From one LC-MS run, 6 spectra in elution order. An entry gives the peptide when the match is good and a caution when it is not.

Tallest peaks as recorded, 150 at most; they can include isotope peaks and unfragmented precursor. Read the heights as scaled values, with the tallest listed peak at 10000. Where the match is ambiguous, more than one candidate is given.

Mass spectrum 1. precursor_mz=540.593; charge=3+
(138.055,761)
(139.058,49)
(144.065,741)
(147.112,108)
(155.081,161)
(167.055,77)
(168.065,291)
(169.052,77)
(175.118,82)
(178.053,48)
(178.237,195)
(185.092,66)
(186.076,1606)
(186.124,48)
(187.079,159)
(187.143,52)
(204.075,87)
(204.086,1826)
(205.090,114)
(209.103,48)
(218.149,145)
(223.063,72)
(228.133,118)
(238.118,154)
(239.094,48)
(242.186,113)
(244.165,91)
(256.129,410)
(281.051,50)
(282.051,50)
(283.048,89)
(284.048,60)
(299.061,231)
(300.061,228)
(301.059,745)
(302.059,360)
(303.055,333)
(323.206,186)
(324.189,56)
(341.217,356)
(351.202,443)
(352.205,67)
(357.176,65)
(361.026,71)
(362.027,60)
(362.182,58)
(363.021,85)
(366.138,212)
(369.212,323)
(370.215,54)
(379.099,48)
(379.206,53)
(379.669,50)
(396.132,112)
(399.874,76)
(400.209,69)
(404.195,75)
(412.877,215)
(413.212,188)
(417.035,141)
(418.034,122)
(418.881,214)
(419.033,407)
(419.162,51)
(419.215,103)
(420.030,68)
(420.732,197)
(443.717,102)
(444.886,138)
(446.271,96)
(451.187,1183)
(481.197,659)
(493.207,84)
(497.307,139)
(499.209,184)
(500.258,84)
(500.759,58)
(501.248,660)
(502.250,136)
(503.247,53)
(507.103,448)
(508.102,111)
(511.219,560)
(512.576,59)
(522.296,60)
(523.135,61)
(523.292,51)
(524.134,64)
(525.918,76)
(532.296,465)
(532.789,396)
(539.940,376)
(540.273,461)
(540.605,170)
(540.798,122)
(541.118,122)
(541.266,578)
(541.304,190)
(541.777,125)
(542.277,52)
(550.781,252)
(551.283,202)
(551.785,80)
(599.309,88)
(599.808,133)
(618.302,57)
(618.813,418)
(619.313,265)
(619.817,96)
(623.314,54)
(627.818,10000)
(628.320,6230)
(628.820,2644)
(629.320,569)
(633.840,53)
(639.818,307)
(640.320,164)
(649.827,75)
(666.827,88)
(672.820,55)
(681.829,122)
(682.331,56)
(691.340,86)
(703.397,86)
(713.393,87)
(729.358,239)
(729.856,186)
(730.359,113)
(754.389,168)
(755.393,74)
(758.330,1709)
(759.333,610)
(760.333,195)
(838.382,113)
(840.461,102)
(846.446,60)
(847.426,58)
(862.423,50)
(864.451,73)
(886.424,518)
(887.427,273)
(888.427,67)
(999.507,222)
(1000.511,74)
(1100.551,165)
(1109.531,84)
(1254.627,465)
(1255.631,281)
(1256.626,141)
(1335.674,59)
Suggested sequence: GPT[+365.1322]IKPC[+57.0215]PPC[+57.0215]K
Probability: 90%
Backbone bonds with an ion: 7 of 10
Order taken from the database: P6-C7, P8-C10
Peak identities:
138.055	HexNAc fragment
139.058	HexNAc fragment iso1
144.065	HexNAc fragment
147.112	y1
155.081	b2
168.065	HexNAc-2H2O
186.076	HexNAc-H2O
187.079	HexNAc-H2O iso1
204.086	HexNAc
205.090	HexNAc iso1
228.133	a3
238.118	b3-H2O
242.186	int. IK
256.129	b3
341.217	a4
351.202	b4-H2O
352.205	b4-H2O iso1
366.138	HexHexNAc
369.212	b4
370.215	b4 iso1
399.874	y10 3+
400.209	y10 3+ iso1
418.881	Y0 3+
419.215	Y0 3+ iso1
443.717	y7 2+
497.307	b5
501.248	y4
502.250	y4 iso1
550.781	y9 2+
551.283	y9 2+ iso1
551.785	y9 2+ iso2
627.818	Y0 2+
628.320	Y0 2+ iso1
628.820	Y0 2+ iso2
629.320	Y0 2+ iso3
729.358	Y1 2+
729.856	Y1 2+ iso1
730.359	Y1 2+ iso2
754.389	b7
755.393	b7 iso1
758.330	y6
759.333	y6 iso1
760.333	y6 iso2
886.424	y7
887.427	y7 iso1
888.427	y7 iso2
999.507	y8
1000.511	y8 iso1
1100.551	y9
1254.627	Y0
1255.631	Y0 iso1
1256.626	Y0 iso2

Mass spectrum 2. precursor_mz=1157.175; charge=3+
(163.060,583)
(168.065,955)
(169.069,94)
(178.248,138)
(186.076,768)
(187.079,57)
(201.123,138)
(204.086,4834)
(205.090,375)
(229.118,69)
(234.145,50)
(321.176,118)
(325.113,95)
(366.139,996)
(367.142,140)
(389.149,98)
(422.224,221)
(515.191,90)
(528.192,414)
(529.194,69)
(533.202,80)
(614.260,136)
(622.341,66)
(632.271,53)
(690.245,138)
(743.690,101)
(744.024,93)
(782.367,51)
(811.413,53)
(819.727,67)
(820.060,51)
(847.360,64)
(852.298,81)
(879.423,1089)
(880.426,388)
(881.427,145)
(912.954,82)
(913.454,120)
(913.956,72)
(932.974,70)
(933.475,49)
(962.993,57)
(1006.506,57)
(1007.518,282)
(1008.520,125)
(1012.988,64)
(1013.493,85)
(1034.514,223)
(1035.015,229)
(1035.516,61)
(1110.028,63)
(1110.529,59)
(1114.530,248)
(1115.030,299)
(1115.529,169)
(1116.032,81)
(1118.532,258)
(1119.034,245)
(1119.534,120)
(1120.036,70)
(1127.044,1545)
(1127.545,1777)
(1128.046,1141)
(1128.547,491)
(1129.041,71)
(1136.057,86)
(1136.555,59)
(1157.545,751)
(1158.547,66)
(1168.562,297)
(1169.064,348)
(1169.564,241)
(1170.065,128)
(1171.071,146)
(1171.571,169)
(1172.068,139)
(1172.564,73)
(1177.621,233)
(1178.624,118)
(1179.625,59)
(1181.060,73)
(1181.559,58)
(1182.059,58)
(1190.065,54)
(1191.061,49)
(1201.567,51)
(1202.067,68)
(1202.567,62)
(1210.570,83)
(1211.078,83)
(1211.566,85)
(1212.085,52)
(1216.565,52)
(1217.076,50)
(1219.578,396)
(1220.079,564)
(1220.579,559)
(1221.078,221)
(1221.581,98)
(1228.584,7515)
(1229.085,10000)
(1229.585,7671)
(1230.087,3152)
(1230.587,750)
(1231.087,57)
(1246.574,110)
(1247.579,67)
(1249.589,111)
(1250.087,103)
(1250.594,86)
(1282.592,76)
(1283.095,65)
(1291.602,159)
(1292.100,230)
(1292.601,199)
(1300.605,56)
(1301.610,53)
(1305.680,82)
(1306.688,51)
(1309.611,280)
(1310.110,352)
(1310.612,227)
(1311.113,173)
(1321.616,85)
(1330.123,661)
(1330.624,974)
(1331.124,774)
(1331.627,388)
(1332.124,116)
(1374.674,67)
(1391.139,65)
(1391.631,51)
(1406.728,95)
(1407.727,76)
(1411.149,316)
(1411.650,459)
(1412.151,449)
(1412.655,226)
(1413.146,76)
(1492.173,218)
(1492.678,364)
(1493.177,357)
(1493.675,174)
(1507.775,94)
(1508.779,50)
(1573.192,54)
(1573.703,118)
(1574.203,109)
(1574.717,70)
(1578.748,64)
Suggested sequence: DLC[+57.0215]GSVN[+1216.4229]TTQGLKPC[+57.0215]SITSSK
Probability: 90%
Backbone bonds with an ion: 10 of 20
Order taken from the database: D1-C3, G4-S5, V6-N7, G11-L12, P14-I17, S19-K21
Peak identities:
168.065	HexNAc-2H2O
169.069	HexNAc-2H2O iso1
186.076	HexNAc-H2O
187.079	HexNAc-H2O iso1
201.123	a2
204.086	HexNAc
205.090	HexNAc iso1
321.176	y3
366.139	HexHexNAc
367.142	HexHexNAc iso1
389.149	b3
422.224	y4
515.191	b5-H2O
528.192	Hex2HexNAc
529.194	Hex2HexNAc iso1
533.202	b5
614.260	b6-H2O
879.423	y8
880.426	y8 iso1
881.427	y8 iso2
1007.518	y9
1008.520	y9 iso1
1127.044	Y0 2+
1127.545	Y0 2+ iso1
1128.046	Y0 2+ iso2
1128.547	Y0 2+ iso3
1177.621	y11
1178.624	y11 iso1
1179.625	y11 iso2
1246.574	b12
1247.579	b12 iso1
1305.680	y12
1306.688	y12 iso1
1330.123	Y2 2+
1330.624	Y2 2+ iso1
1331.124	Y2 2+ iso2
1331.627	Y2 2+ iso3
1406.728	y13
1407.727	y13 iso1
1411.149	Y3 2+
1411.650	Y3 2+ iso1
1412.151	Y3 2+ iso2
1412.655	Y3 2+ iso3
1492.173	Y4 2+
1492.678	Y4 2+ iso1
1493.177	Y4 2+ iso2
1493.675	Y4 2+ iso3
1507.775	y14
1508.779	y14 iso1

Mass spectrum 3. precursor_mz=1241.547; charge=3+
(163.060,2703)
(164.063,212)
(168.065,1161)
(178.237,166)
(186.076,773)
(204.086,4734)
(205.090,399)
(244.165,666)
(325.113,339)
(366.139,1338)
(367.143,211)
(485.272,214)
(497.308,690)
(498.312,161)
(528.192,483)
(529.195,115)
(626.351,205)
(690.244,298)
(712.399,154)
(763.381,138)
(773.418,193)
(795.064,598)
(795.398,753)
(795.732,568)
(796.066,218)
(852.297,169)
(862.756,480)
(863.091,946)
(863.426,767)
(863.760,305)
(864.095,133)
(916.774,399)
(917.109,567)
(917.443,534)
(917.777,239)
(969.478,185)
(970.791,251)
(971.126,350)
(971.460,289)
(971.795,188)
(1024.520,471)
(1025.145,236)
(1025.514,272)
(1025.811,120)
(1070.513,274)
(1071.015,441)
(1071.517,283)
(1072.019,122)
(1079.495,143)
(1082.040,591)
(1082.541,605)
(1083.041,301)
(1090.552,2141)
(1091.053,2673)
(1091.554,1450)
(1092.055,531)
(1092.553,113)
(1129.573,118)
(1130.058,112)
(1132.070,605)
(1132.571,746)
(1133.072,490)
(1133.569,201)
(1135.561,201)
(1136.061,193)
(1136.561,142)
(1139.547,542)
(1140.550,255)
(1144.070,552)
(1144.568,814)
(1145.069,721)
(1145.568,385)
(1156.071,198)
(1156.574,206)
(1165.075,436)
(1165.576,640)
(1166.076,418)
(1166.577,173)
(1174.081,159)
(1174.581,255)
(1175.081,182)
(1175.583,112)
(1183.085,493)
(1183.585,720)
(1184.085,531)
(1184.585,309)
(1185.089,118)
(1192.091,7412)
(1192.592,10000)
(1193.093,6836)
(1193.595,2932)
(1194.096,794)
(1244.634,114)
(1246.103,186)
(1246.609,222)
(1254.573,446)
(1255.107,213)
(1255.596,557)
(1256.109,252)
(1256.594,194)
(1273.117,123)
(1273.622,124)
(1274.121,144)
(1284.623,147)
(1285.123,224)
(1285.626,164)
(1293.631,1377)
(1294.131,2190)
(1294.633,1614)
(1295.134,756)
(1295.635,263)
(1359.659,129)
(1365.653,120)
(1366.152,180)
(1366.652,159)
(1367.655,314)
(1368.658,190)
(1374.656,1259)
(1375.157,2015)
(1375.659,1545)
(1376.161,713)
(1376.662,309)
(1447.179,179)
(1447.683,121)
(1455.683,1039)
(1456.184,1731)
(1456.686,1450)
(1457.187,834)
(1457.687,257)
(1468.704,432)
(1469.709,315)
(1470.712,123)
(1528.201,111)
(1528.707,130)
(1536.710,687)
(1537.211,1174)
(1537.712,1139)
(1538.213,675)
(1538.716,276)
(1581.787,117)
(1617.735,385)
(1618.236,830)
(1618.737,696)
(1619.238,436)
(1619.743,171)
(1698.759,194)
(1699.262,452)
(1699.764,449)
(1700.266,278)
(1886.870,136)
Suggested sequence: GGKLEN[+1540.5285]LTLDDNHFEGPVPK picked at isotope +2
Probability: 90%
Backbone bonds with an ion: 12 of 19
Order taken from the database: G1-K3, L4-E5, N12-H13, G16-V18, P19-K20
Peak identities:
168.065	HexNAc-2H2O
186.076	HexNAc-H2O
204.086	HexNAc
205.090	HexNAc iso1
244.165	y2
366.139	HexHexNAc
367.143	HexHexNAc iso1
485.272	b5
497.308	y5
498.312	y5 iso1
528.192	Hex2HexNAc
529.195	Hex2HexNAc iso1
626.351	y6
712.399	b7
773.418	y7
795.064	Y1 3+
795.398	Y1 3+ iso1
795.732	Y1 3+ iso2
796.066	Y1 3+ iso3
862.756	Y2 3+
863.091	Y2 3+ iso1
863.426	Y2 3+ iso2
863.760	Y2 3+ iso3
916.774	Y3 3+
917.109	Y3 3+ iso1
917.443	Y3 3+ iso2
917.777	Y3 3+ iso3
969.478	y17 2+
970.791	Y4 3+
971.126	Y4 3+ iso1
971.460	Y4 3+ iso2
971.795	Y4 3+ iso3
1024.520	y9
1090.552	Y0 2+
1091.053	Y0 2+ iso1
1091.554	Y0 2+ iso2
1092.055	Y0 2+ iso3
1139.547	y10
1140.550	y10 iso1
1192.091	Y1 2+
1192.592	Y1 2+ iso1
1193.093	Y1 2+ iso2
1193.595	Y1 2+ iso3
1254.573	y11
1293.631	Y2 2+
1294.131	Y2 2+ iso1
1294.633	Y2 2+ iso2
1295.134	Y2 2+ iso3
1367.655	y12
1368.658	y12 iso1
1374.656	Y3 2+
1375.157	Y3 2+ iso1
1375.659	Y3 2+ iso2
1376.161	Y3 2+ iso3
1455.683	Y4 2+
1456.184	Y4 2+ iso1
1456.686	Y4 2+ iso2
1457.187	Y4 2+ iso3
1468.704	y13
1469.709	y13 iso1
1470.712	y13 iso2
1536.710	Y5 2+
1537.211	Y5 2+ iso1
1537.712	Y5 2+ iso2
1538.213	Y5 2+ iso3
1581.787	y14

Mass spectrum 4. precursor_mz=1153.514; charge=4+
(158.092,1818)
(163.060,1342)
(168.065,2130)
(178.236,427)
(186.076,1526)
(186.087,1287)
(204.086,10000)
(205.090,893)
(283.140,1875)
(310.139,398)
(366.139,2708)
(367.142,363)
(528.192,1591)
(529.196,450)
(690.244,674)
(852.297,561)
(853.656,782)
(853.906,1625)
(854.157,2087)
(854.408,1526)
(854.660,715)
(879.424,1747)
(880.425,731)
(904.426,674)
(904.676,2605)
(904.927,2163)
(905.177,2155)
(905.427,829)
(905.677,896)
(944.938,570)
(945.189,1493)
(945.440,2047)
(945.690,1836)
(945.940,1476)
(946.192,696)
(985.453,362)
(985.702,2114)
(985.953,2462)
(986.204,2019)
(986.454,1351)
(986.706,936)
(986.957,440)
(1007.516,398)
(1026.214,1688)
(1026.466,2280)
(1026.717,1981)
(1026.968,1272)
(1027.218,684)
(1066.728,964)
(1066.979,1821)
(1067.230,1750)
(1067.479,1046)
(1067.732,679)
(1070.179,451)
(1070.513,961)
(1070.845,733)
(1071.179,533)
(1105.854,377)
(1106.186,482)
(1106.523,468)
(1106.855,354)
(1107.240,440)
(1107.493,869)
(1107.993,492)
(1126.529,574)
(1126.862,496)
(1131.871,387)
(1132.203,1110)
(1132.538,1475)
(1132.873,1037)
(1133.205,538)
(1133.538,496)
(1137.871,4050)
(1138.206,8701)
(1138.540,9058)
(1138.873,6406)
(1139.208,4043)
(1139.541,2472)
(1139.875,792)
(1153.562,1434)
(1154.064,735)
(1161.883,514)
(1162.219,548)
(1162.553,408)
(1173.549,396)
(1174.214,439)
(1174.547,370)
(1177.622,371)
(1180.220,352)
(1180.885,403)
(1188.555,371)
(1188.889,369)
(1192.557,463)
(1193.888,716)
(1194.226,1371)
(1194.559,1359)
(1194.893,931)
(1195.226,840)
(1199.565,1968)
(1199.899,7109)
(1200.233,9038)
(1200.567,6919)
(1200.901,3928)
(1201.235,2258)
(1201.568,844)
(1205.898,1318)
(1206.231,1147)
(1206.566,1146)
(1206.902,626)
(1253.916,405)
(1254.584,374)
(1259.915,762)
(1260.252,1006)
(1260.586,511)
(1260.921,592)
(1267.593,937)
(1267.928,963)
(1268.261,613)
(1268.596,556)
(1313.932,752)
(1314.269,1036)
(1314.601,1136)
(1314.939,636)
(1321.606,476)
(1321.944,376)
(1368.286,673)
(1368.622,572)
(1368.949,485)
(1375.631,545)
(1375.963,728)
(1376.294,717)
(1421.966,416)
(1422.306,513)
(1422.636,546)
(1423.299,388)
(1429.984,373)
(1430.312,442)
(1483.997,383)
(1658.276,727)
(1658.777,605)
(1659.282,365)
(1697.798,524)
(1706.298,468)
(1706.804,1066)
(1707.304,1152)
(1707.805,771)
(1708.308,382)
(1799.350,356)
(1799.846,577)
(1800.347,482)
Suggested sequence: no confident match

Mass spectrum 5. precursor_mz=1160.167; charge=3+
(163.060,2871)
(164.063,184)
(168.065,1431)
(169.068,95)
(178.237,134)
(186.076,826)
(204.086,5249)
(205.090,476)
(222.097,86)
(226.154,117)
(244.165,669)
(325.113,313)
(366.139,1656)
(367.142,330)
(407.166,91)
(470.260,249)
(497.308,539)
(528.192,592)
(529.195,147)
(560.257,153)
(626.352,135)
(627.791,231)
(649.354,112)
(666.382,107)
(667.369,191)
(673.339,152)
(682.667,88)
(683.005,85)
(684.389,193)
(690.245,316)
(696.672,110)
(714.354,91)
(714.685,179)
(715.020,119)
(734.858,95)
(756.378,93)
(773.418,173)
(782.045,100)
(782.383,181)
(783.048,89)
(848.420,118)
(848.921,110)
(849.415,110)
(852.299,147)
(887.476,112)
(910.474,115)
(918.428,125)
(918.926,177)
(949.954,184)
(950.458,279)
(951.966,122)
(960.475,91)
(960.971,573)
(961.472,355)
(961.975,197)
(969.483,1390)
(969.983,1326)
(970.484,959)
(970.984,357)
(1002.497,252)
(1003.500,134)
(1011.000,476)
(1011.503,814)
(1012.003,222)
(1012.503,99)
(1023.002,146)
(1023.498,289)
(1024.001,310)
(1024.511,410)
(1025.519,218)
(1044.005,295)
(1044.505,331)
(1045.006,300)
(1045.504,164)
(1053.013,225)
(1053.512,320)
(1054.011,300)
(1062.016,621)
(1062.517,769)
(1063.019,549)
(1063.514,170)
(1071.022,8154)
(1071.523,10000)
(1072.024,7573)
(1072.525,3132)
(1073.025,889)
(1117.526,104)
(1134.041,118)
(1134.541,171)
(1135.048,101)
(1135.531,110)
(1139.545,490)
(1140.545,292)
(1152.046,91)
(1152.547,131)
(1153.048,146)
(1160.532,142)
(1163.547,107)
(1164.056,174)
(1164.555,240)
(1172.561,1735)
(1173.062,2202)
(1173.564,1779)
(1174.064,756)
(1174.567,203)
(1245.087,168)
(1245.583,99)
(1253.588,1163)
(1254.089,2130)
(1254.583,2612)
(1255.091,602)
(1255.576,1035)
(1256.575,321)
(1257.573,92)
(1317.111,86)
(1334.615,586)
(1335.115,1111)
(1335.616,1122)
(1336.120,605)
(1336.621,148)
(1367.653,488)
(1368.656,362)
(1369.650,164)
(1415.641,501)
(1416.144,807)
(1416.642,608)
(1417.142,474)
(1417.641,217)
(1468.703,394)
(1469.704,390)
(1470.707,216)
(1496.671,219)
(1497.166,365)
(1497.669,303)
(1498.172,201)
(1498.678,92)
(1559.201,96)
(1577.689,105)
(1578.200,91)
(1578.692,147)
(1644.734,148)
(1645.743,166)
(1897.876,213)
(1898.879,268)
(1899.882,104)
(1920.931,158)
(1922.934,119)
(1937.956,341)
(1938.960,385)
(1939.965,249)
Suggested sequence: LEN[+1540.5285]LTLDDNHFEGPVPK
Probability: 90%
Backbone bonds with an ion: 10 of 16
Order taken from the database: L1-E2, N3-L4, D8-N9, G13-V15, P16-K17
Peak identities:
168.065	HexNAc-2H2O
169.068	HexNAc-2H2O iso1
186.076	HexNAc-H2O
204.086	HexNAc
205.090	HexNAc iso1
226.154	y2-H2O
244.165	y2
366.139	HexHexNAc
367.142	HexHexNAc iso1
470.260	b4
497.308	y5
528.192	Hex2HexNAc
529.195	Hex2HexNAc iso1
626.352	y6
627.791	y11 2+
666.382	b6-H2O
667.369	b6-NH3
684.389	b6
714.354	Y1 3+
714.685	Y1 3+ iso1
715.020	Y1 3+ iso2
734.858	y13 2+
773.418	y7
782.045	Y2 3+
782.383	Y2 3+ iso1
848.420	y15 2+
848.921	y15 2+ iso1
910.474	y8
969.483	Y0 2+
969.983	Y0 2+ iso1
970.484	Y0 2+ iso2
970.984	Y0 2+ iso3
1071.022	Y1 2+
1071.523	Y1 2+ iso1
1072.024	Y1 2+ iso2
1072.525	Y1 2+ iso3
1139.545	y10
1140.545	y10 iso1
1172.561	Y2 2+
1173.062	Y2 2+ iso1
1173.564	Y2 2+ iso2
1174.064	Y2 2+ iso3
1253.588	Y3 2+
1254.089	Y3 2+ iso1
1254.583	Y3 2+ iso2
1255.091	Y3 2+ iso3
1334.615	Y4 2+
1335.115	Y4 2+ iso1
1335.616	Y4 2+ iso2
1336.120	Y4 2+ iso3
1367.653	y12
1368.656	y12 iso1
1369.650	y12 iso2
1415.641	Y5 2+
1416.144	Y5 2+ iso1
1416.642	Y5 2+ iso2
1417.142	Y5 2+ iso3
1468.703	y13
1469.704	y13 iso1
1470.707	y13 iso2
1937.956	Y0
1938.960	Y0 iso1
1939.965	Y0 iso2

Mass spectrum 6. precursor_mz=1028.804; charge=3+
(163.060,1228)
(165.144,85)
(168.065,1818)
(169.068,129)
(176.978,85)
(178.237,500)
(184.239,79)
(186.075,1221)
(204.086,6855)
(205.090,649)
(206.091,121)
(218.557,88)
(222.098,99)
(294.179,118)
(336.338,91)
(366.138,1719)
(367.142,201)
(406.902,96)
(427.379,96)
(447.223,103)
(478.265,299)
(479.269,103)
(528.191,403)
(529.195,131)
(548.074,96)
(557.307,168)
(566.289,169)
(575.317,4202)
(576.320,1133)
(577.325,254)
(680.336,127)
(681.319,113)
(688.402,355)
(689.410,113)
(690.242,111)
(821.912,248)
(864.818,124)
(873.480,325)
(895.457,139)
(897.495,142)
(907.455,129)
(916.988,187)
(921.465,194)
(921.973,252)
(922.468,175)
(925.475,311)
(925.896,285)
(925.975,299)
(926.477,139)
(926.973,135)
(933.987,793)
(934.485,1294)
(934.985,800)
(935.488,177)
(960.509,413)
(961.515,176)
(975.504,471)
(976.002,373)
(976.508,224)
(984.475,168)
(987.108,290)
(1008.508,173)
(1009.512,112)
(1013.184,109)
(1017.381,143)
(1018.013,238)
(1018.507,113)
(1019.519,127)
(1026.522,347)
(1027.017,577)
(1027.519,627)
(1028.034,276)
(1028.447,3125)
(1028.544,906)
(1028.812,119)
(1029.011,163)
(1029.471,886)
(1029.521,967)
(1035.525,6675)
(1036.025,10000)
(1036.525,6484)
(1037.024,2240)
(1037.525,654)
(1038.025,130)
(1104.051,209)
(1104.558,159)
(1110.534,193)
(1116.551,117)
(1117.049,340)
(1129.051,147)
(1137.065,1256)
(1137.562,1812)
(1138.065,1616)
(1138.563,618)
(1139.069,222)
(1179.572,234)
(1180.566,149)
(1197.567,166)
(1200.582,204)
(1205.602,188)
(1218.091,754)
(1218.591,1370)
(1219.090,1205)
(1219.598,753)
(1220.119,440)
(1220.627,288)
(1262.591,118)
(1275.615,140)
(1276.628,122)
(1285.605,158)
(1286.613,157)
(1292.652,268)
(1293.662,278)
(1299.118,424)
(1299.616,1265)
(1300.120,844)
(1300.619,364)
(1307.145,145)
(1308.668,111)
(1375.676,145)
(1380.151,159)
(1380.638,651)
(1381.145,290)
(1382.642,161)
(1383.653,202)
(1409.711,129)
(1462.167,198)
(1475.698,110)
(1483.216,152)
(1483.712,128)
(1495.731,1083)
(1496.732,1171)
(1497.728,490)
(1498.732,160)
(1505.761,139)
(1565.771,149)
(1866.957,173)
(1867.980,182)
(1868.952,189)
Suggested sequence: LDLSHNN[+1216.4229]LSGQIPPSFK picked at isotope +1
Probability: 90%
Backbone bonds with an ion: 8 of 16
Order taken from the database: L1-H5, N7-L8, G10-Q11, P14-S15, F16-K17
Peak identities:
168.065	HexNAc-2H2O
169.068	HexNAc-2H2O iso1
186.075	HexNAc-H2O
204.086	HexNAc
205.090	HexNAc iso1
206.091	HexNAc iso2
294.179	y2
366.138	HexHexNAc
367.142	HexHexNAc iso1
478.265	y4
479.269	y4 iso1
528.191	Hex2HexNAc
529.195	Hex2HexNAc iso1
557.307	y5-H2O
566.289	b5
575.317	y5
576.320	y5 iso1
577.325	y5 iso2
680.336	b6
688.402	y6
689.410	y6 iso1
873.480	y8
907.455	b8
933.987	Y0 2+
934.485	Y0 2+ iso1
934.985	Y0 2+ iso2
935.488	Y0 2+ iso3
960.509	y9
961.515	y9 iso1
1035.525	Y1 2+
1036.025	Y1 2+ iso1
1036.525	Y1 2+ iso2
1037.024	Y1 2+ iso3
1137.065	Y2 2+
1137.562	Y2 2+ iso1
1138.065	Y2 2+ iso2
1138.563	Y2 2+ iso3
1179.572	b11
1180.566	b11 iso1
1218.091	Y3 2+
1218.591	Y3 2+ iso1
1219.090	Y3 2+ iso2
1219.598	Y3 2+ iso3
1275.615	b12-NH3
1276.628	b12-NH3 iso1
1292.652	b12
1293.662	b12 iso1
1299.118	Y4 2+
1299.616	Y4 2+ iso1
1300.120	Y4 2+ iso2
1300.619	Y4 2+ iso3
1380.151	Y5 2+
1866.957	Y0

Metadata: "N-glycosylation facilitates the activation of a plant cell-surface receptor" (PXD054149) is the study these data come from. Sample source (organism): Arabidopsis thaliana. The study investigates how N-glycosylation of the plant receptor kinase MIK2 promotes recognition of SCOOP peptides and co-receptor BAK1 binding. MIK2-HA was immunopurified from transgenic Arabidopsis seedlings and its N-glycosylation sites were mapped by LC-MS/MS; a single run is provided. The sample: material: seedlings, MIK2-HA gel band; genotype: 35S::MIK2-HA overexpression; time: 2 weeks; medium: 1/2 MS plates; extract: anti-HA immunoprecipitation, in-gel trypsin digest. Enzyme used for proteolysis: trypsin. Fragmentation by HCD; spectra measured on Orbitrap Fusion Lumos.